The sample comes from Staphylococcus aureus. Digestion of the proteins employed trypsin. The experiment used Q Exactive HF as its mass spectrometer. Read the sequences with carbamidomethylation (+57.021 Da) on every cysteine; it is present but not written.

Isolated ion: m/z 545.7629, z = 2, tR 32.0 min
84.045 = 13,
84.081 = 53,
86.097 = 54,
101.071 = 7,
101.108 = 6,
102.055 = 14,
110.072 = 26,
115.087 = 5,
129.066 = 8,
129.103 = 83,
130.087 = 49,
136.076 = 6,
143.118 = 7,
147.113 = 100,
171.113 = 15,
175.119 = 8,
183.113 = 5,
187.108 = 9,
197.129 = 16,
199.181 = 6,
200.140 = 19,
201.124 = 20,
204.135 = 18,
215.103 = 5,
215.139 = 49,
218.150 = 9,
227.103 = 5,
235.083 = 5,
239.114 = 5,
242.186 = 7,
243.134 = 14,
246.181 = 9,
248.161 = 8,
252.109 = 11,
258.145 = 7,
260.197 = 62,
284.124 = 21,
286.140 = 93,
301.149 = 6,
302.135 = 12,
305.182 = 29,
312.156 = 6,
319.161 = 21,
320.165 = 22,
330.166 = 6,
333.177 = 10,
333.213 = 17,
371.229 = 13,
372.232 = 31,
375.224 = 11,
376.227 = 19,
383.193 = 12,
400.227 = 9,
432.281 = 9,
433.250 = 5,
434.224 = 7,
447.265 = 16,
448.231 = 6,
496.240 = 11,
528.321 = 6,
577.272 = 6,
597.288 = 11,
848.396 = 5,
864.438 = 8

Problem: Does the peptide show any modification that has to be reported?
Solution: No reportable modification.

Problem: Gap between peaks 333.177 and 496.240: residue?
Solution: For a gap of 163.063, the match is tyrosine (Y), with residue mass 163.063.

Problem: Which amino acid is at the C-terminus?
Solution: Lysine, written K.

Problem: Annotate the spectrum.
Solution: {"147.11": "y1 +K", "333.18": "y3 +GE", "496.24": "y4 +Y", "597.29": "y5 +T", "848.40": "y7 +NH", "243.13": "b2 +EI", "129.10": "y1-H2O", "130.09": "y1-NH3", "258.15": "y2-H2O", "577.27": "b5-H2O", "102.06": "a1", "215.14": "a2", "84.05": "imm(E-H2O)", "84.08": "imm(K-NH3)", "86.10": "imm(L/I)", "101.11": "imm(K)", "110.07": "imm(H)", "136.08": "imm(Y)"}

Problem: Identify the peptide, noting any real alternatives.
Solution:
* EINHTYGEK (0.99)

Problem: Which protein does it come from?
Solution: Nucleoside triphosphate pyrophosphohydrolase (ypjD, W8UXN8), residues 42 to 50 (not unique: other genes encoding it, 1).